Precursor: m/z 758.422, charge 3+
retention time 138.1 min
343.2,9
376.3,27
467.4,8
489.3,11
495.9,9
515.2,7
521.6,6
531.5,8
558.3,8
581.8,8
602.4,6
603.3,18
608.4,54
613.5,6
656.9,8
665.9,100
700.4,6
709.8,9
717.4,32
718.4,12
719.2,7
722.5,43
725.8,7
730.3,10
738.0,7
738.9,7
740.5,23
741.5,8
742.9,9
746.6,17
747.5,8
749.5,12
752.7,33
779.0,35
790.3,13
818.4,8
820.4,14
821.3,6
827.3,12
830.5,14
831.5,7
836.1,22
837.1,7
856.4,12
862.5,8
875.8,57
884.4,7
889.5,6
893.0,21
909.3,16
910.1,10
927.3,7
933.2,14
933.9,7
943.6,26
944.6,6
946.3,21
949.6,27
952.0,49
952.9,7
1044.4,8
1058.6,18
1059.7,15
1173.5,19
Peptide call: (tmt)-GRDTLQEAN(deam)DILNNLK(tmt)
Estimated confidence: highly likely, 90%
Also possible: (tmt)-GRDTLQ(deam)EANDILNNLK(tmt) (less likely, 5%)
Modified residues: a TMT 6/10/11-plex tag on the N-terminus, deamidation on N9 and a TMT 6/10/11-plex tag on K16 | Formula: C91[13C]8H167N25[15N]2O33 | Calculated monoisotopic mass: 2272.2429 Da | Intensity explained: 54% | Backbone bonds with an ion: 10 of 15 | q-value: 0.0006 | Protein's organism: Homo sapiens
Annotated peaks (best match): 376.3 (y(1)); 489.3 (y(2)); 515.2 (b(7)^2); 558.3 (b(3)); 603.3 (y(3)); 608.4 (b(9)^2); 665.9 (b(10)^2); 700.4 (y(4)-17); 717.4 (y(4)); 718.4 (y(4) iso1); 722.5 (b(11)^2); 752.7 (parent-18^3); 779.0 (b(12)^2); 830.5 (y(5)); 831.5 (y(5) iso1); 836.1 (b(13)^2); 893.0 (b(14)^2); 943.6 (y(6)); 944.6 (y(6) iso1); 949.6 (b(15)^2); 1058.6 (y(7)); 1059.7 (y(7) iso1); 1173.5 (y(8))

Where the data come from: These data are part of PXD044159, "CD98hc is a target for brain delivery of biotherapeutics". Sampled organism(s): Homo sapiens. Proteins were subjected to digestion with trypsin. Instrument: Orbitrap Fusion; fragmentation: CID. Expect fragment mass errors of up to 0.5 m/z.